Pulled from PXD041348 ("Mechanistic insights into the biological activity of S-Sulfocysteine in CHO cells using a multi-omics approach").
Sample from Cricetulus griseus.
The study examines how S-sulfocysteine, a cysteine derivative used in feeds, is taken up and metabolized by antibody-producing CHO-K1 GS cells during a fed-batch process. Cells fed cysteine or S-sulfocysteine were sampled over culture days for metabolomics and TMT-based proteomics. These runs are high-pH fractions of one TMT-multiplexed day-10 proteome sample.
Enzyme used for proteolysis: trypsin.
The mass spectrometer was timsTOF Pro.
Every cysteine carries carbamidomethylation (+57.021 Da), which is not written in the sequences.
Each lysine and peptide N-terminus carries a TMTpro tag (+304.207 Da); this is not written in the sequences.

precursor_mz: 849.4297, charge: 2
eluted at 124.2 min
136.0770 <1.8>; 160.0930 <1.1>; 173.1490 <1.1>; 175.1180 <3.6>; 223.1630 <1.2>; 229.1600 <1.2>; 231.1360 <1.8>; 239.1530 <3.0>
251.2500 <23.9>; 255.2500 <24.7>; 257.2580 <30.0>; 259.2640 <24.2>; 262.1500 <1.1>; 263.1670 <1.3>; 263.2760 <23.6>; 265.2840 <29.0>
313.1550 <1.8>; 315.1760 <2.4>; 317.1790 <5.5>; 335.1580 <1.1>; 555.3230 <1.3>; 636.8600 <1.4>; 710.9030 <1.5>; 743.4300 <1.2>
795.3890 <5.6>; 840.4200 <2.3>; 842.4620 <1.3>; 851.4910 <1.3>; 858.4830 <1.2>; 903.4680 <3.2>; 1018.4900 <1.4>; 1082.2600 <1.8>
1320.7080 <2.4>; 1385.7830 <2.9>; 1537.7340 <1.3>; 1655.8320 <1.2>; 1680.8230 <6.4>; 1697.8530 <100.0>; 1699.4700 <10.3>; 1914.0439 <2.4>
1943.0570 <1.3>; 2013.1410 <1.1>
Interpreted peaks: 175.1180 (y1); 262.1500 (y2); 795.3890 (b4); 840.4200 (precursor-H2O^2+); 903.4680 (y7); 1018.4900 (y8); 1697.8530 (precursor)
Possible sequences: {"NNFDWIINDSR": "90%"}
Calculated monoisotopic mass: 1696.8494 Da; Error: -2.7 ppm; Explained intensity: 35%; Cleavages seen: 4 of 10; From protein: Zinc finger CCCH type, antiviral 1 (Zc3hav1, G3HH79); Position in protein: 884-894; Taxon: Cricetulus griseus; Neutral mass: 1696.845 Da; Order taken from the database: N1-F3, W5-D9